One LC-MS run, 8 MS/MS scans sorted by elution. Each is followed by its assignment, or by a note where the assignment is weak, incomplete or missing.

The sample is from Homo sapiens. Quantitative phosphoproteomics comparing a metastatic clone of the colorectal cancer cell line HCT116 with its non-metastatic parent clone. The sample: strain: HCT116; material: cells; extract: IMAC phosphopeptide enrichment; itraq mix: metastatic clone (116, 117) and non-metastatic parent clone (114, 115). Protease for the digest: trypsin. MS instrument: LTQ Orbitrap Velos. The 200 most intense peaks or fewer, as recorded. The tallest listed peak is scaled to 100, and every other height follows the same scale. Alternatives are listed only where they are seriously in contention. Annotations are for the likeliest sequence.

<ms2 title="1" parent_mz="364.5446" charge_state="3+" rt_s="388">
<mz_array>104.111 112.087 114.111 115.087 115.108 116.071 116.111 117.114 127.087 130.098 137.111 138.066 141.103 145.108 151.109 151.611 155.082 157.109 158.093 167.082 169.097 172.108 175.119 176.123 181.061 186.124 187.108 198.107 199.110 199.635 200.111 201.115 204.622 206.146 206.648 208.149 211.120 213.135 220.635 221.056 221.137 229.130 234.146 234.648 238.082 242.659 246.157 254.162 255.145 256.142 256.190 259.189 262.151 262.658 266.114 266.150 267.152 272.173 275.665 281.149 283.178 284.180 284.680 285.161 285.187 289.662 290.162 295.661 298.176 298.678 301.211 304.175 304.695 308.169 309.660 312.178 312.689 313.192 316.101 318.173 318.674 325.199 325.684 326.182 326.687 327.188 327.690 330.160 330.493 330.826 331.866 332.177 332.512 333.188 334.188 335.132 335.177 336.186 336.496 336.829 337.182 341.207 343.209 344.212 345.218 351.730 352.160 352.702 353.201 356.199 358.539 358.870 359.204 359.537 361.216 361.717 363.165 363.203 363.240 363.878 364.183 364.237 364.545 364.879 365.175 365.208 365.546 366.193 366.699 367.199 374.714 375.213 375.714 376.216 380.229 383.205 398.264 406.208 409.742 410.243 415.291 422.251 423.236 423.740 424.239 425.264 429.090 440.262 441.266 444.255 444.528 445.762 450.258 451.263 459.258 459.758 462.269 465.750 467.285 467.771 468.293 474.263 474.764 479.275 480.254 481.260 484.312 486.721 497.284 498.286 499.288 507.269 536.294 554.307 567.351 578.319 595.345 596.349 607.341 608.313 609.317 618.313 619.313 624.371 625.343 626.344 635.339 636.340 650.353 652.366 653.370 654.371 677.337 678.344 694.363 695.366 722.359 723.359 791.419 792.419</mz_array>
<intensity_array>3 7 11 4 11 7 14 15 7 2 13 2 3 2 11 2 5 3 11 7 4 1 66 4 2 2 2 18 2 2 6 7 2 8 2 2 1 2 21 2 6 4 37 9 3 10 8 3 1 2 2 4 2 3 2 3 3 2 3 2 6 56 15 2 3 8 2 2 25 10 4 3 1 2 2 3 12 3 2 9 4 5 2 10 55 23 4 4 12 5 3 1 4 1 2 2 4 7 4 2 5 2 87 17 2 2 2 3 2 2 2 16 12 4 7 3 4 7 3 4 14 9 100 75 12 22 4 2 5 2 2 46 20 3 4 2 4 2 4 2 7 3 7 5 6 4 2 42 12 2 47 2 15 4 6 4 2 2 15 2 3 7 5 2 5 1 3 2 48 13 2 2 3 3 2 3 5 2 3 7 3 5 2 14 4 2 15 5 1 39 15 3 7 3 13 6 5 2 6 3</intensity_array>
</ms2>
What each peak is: none made
ID: no confident match

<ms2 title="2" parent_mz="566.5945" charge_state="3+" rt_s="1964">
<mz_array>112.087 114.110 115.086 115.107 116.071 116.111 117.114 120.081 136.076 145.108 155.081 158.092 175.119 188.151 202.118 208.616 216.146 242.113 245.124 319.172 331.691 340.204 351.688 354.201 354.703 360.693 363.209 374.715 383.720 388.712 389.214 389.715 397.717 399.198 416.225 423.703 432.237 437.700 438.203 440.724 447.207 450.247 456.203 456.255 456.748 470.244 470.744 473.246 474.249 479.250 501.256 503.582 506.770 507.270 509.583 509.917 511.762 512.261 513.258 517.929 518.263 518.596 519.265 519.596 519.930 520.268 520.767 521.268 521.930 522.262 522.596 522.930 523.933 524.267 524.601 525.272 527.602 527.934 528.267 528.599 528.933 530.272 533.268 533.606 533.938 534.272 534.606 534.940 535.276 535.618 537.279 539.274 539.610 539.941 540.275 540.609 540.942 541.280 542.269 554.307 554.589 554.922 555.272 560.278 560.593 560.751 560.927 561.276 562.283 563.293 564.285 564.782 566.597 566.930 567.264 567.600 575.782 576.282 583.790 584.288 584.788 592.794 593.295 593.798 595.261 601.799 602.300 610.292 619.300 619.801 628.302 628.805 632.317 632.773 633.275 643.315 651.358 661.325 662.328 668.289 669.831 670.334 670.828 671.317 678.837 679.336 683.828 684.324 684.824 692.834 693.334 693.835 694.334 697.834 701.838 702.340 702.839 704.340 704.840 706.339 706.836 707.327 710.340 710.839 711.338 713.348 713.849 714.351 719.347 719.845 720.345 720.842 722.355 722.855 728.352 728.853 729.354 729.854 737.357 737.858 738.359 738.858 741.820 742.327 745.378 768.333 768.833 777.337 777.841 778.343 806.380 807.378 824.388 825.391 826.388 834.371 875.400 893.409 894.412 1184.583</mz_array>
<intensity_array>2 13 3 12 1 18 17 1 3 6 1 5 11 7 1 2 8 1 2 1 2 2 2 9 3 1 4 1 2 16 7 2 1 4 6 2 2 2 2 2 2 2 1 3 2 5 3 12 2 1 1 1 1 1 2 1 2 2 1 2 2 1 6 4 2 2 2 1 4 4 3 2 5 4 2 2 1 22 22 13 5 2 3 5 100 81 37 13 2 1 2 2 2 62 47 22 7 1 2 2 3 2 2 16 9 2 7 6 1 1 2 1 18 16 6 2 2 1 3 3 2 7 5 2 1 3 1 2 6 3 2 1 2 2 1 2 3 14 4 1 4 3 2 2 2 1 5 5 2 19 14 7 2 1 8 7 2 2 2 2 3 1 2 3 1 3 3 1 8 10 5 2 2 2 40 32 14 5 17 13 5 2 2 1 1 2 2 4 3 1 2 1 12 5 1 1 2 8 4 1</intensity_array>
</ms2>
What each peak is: none made
ID: not identified

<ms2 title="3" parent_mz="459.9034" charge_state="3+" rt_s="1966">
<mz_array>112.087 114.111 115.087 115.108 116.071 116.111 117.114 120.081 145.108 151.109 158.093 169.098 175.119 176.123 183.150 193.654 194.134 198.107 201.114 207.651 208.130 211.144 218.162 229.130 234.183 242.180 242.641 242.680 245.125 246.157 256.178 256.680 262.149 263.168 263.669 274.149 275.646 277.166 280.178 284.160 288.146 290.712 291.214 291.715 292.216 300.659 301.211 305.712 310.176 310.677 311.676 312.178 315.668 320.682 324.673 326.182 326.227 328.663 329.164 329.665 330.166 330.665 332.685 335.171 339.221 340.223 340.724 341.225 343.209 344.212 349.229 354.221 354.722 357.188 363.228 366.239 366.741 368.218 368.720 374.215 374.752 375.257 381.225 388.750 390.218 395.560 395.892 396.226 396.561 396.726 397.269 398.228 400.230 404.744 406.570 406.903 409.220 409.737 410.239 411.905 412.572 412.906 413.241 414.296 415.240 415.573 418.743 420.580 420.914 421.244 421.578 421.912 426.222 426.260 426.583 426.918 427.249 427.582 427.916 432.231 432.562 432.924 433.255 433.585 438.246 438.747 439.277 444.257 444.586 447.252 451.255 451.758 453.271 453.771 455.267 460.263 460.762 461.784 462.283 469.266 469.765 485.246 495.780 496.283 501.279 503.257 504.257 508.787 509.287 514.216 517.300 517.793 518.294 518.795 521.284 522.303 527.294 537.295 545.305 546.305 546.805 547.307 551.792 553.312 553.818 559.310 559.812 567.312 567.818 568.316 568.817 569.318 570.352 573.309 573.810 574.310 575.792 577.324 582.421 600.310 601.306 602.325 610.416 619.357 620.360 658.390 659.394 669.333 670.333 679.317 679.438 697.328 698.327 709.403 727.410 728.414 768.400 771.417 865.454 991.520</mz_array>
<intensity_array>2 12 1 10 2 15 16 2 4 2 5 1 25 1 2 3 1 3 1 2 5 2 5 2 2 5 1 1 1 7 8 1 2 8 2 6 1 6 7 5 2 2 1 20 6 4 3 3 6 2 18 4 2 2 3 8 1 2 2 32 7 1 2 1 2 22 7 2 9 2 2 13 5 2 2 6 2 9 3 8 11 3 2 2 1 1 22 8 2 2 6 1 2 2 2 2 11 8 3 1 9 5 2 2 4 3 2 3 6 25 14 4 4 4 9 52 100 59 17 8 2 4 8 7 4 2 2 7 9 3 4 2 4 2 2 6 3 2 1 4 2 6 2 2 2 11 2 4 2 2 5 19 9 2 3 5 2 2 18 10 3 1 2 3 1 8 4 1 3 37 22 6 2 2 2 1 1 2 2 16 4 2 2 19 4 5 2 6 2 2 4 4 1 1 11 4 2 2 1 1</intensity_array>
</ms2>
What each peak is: none made
ID: no confident match

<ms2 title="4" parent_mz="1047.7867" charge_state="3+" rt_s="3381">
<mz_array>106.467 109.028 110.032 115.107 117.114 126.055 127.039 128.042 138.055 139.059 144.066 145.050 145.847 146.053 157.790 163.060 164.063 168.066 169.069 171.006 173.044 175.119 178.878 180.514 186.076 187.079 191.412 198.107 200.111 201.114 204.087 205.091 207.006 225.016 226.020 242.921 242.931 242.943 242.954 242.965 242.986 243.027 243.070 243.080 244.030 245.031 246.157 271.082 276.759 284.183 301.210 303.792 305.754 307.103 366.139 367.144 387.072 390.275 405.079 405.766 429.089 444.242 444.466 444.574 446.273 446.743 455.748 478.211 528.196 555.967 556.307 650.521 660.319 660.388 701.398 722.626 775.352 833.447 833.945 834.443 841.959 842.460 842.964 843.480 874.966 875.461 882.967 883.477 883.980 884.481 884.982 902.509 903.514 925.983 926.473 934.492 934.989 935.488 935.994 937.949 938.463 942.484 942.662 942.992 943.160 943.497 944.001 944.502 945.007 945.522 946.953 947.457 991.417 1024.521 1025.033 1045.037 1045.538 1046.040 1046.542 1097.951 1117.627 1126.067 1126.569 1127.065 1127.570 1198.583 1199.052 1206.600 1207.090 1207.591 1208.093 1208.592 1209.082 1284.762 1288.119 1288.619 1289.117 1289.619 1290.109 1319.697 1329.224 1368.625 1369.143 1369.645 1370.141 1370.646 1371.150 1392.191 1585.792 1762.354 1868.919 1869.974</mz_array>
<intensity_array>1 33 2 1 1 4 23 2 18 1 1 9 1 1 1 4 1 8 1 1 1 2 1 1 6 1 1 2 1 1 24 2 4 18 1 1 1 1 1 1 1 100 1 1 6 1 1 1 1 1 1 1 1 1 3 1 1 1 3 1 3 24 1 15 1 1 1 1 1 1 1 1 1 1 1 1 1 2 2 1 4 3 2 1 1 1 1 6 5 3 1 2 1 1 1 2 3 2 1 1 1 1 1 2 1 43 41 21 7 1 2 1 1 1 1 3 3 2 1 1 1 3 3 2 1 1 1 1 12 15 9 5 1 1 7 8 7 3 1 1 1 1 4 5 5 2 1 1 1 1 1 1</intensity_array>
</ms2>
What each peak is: none made
ID: no confident match

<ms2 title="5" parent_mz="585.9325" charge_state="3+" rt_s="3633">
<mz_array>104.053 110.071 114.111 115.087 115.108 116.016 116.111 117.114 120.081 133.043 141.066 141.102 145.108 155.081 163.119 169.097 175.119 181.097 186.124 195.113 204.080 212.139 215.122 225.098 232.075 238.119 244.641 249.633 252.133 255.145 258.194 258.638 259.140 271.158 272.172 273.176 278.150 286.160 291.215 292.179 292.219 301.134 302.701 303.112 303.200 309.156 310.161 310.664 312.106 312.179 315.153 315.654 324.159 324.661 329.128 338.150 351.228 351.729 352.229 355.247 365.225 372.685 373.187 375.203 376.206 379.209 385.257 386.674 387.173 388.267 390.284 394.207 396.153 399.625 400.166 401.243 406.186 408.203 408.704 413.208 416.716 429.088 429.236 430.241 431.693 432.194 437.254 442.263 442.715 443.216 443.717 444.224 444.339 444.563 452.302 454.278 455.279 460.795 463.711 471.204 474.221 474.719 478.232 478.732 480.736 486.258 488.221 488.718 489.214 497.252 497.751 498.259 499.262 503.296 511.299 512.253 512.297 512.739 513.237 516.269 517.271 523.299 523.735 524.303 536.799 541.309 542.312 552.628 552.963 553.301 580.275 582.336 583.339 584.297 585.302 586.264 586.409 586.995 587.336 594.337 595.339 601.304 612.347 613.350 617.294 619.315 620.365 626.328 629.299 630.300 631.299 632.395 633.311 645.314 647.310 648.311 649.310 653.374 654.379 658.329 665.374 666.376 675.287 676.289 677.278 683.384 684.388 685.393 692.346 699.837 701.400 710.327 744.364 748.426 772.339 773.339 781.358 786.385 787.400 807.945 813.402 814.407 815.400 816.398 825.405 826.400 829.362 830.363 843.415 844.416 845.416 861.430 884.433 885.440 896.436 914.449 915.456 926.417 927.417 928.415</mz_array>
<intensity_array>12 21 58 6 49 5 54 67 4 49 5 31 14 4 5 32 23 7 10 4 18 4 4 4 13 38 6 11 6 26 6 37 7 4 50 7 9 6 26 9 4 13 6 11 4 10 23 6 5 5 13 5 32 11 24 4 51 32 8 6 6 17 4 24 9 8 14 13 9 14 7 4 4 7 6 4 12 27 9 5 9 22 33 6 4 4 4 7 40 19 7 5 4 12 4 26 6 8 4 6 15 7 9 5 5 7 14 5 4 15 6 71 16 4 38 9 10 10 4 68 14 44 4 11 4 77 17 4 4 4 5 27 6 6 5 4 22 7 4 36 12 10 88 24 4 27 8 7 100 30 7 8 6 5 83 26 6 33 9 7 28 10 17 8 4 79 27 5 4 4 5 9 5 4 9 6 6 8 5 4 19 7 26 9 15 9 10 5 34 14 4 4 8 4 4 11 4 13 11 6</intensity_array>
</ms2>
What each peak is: M immonium 104.053, H immonium 110.071, reporter ion 114.111, reporter ion 115.108, reporter ion 116.111, reporter ion 117.114, F immonium 120.081, C(cam) immonium 133.043, int PA-CO 141.102, cleaved tag 145.108, int PA 169.097, y1 175.119, int AC(cam)-CO 204.080, b2(2+) 215.122, int HS 225.098, int AC(cam) 232.075, b3-H2O(2+) 249.633, y2-NH3 255.145, b3(2+) 258.638, b3(2+) M+1 259.140, y5-H3PO4(2+) 271.158, y2 272.172, y2 M+1 273.176, b1 292.179, int AC(cam)A 303.112, b4-H2O(2+) 315.153, b4-H2O(2+) M+1 315.654, b4(2+) 324.159, b4(2+) M+1 324.661, int PAC(cam) 329.128, b5(2+) 372.685, b5(2+) M+1 373.187, y3 385.257, int SMPA 387.173, int PAC(cam)A 400.166, a2 401.243, b6(2+) 408.203, b6(2+) M+1 408.704, b2 429.236, b2 M+1 430.241, y4-H3PO4 454.278, y4-H3PO4 M+1 455.279, y8(2+) 471.204, b7(2+) 488.221, b7(2+) M+1 488.718, b7(2+) M+2 489.214, b3-H2O 498.259, b3-H2O M+1 499.262, b3 516.269, b3 M+1 517.271, b8(2+) 523.735, y5-H3PO4 541.309, y5-H3PO4 M+1 542.312, y6-H3PO4 612.347, y6-H3PO4 M+1 613.350, a4 619.315, b4-H2O 629.299, b4-H2O M+1 630.300, b4-H2O M+2 631.299, b4 647.310, b4 M+1 648.311, b4 M+2 649.310, y7-H3PO4 683.384, y7-H3PO4 M+1 684.388, y7-H3PO4 M+2 685.393, y6 710.327, b5 744.364, y7 781.358, a6 787.400, b6 815.400, b6 M+1 816.398, y8-H3PO4 843.415, y8-H3PO4 M+1 844.416, y8-H3PO4 M+2 845.416, y9-H3PO4 914.449, y9-H3PO4 M+1 915.456
ID: (itraq4)-FHSMPAC(cam)AASS(ph)LPR
Probability correct: 95%
Calculated mass: 1754.7755 Da

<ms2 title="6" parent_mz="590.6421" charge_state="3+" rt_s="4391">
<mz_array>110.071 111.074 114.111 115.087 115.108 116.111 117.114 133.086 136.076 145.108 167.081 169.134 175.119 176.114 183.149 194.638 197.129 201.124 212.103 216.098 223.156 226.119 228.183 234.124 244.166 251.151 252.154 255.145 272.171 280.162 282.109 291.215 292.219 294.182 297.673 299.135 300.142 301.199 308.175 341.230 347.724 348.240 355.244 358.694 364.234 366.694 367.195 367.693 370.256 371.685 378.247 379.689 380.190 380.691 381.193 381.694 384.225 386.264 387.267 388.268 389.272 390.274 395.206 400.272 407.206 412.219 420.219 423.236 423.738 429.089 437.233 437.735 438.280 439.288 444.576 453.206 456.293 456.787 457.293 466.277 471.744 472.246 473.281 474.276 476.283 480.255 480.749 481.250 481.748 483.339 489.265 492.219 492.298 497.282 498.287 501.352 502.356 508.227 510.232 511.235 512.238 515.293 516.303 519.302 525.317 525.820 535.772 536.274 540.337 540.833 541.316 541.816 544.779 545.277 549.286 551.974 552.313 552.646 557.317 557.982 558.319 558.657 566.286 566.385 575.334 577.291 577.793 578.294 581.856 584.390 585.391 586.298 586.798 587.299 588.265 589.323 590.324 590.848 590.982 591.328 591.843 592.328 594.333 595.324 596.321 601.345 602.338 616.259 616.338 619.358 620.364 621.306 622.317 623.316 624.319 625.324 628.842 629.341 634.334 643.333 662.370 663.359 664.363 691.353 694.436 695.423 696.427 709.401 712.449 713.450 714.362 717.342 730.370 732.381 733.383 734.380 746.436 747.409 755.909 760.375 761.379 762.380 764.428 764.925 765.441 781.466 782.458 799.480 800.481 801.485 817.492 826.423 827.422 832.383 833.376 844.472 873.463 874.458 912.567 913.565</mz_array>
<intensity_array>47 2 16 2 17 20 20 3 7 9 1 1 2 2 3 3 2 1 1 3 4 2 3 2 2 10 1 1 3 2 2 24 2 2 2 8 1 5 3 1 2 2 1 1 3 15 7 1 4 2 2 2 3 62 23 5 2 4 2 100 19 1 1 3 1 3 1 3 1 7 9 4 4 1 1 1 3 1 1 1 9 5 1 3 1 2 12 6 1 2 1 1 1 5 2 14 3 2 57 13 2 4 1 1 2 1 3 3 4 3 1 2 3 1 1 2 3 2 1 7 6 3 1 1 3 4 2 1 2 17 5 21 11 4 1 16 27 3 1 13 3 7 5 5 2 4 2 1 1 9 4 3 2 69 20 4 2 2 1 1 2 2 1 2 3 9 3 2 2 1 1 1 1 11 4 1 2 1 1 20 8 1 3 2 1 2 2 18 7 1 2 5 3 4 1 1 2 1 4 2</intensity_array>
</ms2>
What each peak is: H immonium 110.071, H immonium M+1 111.074, reporter ion 114.111, reporter ion 115.108, reporter ion 116.111, reporter ion 117.114, Y immonium 136.076, cleaved tag 145.108, y2(2+) 194.638, int IS 201.124, int SQ 216.098, int LH-CO 223.156, int LH 251.151, int LH M+1 252.154, y1 291.215, y1 M+1 292.219, b1 308.175, int LHI 364.234, y2-H2O 370.256, b5-H2O(2+) 371.685, b5(2+) 380.691, b5(2+) M+1 381.193, b5(2+) M+2 381.694, y2 388.268, y2 M+1 389.272, y2 M+2 390.274, b2 395.206, b6(2+) 437.233, b6(2+) M+1 437.735, int SDLH 453.206, y7-H3PO4(2+) 456.787, b7-H2O(2+) 471.744, b7-H2O(2+) M+1 472.246, b7(2+) 480.749, b7(2+) M+1 481.250, b7(2+) M+2 481.748, y3-H2O 483.339, b3-H2O 492.219, y3 501.352, y3 M+1 502.356, b3 510.232, b3 M+1 511.235, b3 M+2 512.238, y8-H3PO4(2+) 525.317, y8-H3PO4(2+) M+1 525.820, b8-H2O(2+) 535.772, b8-H2O(2+) M+1 536.274, b8(2+) 544.779, b8(2+) M+1 545.277, p-H3PO4(3+) 557.982, p-H3PO4(3+) M+1 558.319, p-H3PO4(3+) M+2 558.657, y9-H3PO4(2+) 581.856, y4-H3PO4 584.390, y4-H3PO4 M+1 585.391, b9-H3PO4(2+) 586.298, b9-H3PO4(2+) M+1 586.798, b9-H3PO4(2+) M+2 587.299, a4 595.324, a4 M+1 596.321, b4 623.316, b4 M+1 624.319, b4 M+2 625.324, y4-H2O 664.363, y5-H3PO4 712.449, y5-H3PO4 M+1 713.450, a5 732.381, a5 M+1 733.383, a5 M+2 734.380, b5 760.375, b5 M+1 761.379, b5 M+2 762.380, y6-H3PO4 799.480, y6-H3PO4 M+1 800.481, y6-H3PO4 M+2 801.485, b6 873.463, b6 M+1 874.458, y7-H3PO4 912.567, y7-H3PO4 M+1 913.565
ID: (itraq4)-YSDLHISQT(ph)LPK(itraq4)
Probability correct: 85%
Could also be: (itraq4)-YSDLHIS(ph)QTLPK(itraq4) [5%]
Too few site-determining ions to place the modification firmly.
Calculated mass: 1768.9004 Da

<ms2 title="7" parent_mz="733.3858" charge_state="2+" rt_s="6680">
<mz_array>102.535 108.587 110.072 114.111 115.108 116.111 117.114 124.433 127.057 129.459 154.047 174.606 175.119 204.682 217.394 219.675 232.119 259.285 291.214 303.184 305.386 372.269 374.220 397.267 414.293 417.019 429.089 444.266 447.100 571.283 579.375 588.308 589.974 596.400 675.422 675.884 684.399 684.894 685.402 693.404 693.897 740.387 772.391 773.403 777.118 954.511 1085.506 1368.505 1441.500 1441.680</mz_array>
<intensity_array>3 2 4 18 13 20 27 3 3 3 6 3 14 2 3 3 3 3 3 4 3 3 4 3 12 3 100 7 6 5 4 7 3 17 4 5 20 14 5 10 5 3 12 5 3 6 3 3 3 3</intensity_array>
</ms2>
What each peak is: none made
ID: no peptide assigned

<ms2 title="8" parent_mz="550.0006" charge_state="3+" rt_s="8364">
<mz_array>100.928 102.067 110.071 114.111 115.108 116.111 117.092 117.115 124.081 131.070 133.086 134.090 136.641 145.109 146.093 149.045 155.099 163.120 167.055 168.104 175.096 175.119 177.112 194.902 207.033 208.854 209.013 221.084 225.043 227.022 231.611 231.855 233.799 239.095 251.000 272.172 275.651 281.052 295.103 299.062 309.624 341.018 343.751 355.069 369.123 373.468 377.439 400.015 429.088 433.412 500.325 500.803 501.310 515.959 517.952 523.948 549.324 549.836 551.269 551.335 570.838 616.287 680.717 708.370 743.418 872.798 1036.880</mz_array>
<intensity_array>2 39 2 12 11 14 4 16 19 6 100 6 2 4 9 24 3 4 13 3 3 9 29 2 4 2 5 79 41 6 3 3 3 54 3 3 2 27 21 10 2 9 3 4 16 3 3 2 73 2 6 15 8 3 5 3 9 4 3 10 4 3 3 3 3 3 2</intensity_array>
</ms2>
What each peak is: none made
ID: none found